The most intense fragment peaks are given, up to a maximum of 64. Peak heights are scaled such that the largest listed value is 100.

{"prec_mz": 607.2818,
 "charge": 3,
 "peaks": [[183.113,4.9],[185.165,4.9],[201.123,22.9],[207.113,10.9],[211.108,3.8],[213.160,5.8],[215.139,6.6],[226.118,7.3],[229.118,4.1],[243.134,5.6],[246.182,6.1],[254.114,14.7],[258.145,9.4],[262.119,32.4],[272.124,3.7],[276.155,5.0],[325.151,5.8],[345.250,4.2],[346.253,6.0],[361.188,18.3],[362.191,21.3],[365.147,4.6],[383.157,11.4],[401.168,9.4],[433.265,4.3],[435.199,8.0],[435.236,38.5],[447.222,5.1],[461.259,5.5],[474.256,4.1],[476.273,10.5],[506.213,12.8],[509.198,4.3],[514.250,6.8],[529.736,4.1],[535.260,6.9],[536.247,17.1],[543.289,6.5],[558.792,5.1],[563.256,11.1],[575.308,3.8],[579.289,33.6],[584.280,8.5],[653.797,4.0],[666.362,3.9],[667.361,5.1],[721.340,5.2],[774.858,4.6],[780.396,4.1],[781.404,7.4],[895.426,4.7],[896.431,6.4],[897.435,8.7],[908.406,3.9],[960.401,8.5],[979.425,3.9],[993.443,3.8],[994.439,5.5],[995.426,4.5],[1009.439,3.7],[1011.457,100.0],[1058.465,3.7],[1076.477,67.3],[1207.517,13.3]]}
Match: (+27.99)-DKEIVMPEEHHGNEK
Confidence in the match: 0.80
Other contenders: DK(+27.99)EIVMPEEHHGNEK, probability 0.05
The fragments leave the site open.
Taxon: Saccharomyces cerevisiae
Marked peaks for the first candidate: 254.11: b2-H2O, 258.15: y2-H2O, 272.12: b2, 276.16: y2, 383.16: b3-H2O, 401.17: b3, 447.22: y4, 514.25: b4, 529.74: y9-H2O++, 584.28: y5, 653.80: y11++, 721.34: y6, 774.86: y13++, 979.43: y8, 1058.47: y9-H2O, 1076.48: y9, 1207.52: y10

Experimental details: The material is from Saccharomyces cerevisiae. The sample: material: affinity pull-down eluate. Protease: trypsin. Instrument = Orbitrap Fusion Lumos. Fragment m/z values are singly charged equivalents where a charge could be assigned, and as recorded otherwise.